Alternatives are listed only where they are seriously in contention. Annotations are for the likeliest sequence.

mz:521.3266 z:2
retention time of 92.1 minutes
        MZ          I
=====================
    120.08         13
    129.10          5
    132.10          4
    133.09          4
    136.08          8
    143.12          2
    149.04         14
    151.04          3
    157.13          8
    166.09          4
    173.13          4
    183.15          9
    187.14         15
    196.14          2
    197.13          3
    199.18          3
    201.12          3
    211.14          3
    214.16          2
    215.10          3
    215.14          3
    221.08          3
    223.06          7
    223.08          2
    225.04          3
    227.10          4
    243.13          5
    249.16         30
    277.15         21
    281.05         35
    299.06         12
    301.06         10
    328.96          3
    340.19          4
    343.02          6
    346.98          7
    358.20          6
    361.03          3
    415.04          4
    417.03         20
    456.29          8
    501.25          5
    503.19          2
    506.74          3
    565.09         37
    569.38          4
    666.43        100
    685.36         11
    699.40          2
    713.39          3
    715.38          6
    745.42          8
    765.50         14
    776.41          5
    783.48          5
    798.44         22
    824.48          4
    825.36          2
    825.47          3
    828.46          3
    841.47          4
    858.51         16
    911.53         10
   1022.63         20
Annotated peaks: imm. Y at 136.08, a2 at 249.16, b2 at 277.15, y4 at 456.29, y5 at 569.38, y6 at 666.43, y7 at 765.50
Leading candidate: YLVPILAPR
How sure: secure
Molecular formula: C51H84N12O11
Theoretical neutral mass: 1040.6383 Da
Bonds covered: 4 of 8
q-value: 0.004
Measured neutral mass: 1040.639 Da
Stretches of unproven order: Y1-L2, L6-R9

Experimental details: The biological material was derived from Homo sapiens. Experimental condition: material: primary tumor tissue (colon); clinical group: colorectal adenocarcinoma; extract: HLA class I peptides (W6/32 immunoprecipitation). These peptides were analyzed without prior protease digestion. MS used: Orbitrap Ascend.